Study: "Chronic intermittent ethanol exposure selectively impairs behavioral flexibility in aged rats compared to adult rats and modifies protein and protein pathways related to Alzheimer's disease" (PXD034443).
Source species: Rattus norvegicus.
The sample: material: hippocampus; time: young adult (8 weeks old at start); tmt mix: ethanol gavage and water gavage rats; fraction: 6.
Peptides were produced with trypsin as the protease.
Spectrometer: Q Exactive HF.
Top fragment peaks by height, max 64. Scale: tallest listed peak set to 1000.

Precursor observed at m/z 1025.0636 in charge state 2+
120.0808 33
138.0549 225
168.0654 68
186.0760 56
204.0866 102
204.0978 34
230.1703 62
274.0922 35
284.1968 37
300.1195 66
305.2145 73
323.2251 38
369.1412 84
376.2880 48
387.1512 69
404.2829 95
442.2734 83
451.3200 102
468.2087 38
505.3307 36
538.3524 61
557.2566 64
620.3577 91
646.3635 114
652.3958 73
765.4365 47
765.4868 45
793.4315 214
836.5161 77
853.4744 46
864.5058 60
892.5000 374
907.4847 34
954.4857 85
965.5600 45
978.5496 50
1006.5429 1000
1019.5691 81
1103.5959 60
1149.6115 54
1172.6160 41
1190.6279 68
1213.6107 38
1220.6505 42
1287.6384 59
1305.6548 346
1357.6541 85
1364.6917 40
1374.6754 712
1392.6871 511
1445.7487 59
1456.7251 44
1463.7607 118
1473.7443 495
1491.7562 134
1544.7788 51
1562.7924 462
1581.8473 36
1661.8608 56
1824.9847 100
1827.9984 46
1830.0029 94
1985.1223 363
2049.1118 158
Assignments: 451.3200 y1 +K(+304.21); 538.3524 y2 +S; 652.3958 y3 +N; 765.4868 y4 +L; 836.5161 y5 +A; 965.5600 y6 +E; 404.2829 b1 +(+304.21)-V; 505.3307 b2 +T; 620.3577 b3 +D; 1213.6107 b8; 1581.8473 y12-64; 907.4847 b6-64; 1149.6115 b8-64; 1220.6505 b9-64; 376.2880 a1; 2049.1118 p; 120.0808 imm F; 305.2145 tag ion
Possible identities: {"(+304.21)-VTDGM(+15.99)FLEALNSK(+304.21)": 0.90}
Intensity explained: 14% | Bonds covered: 9 of 12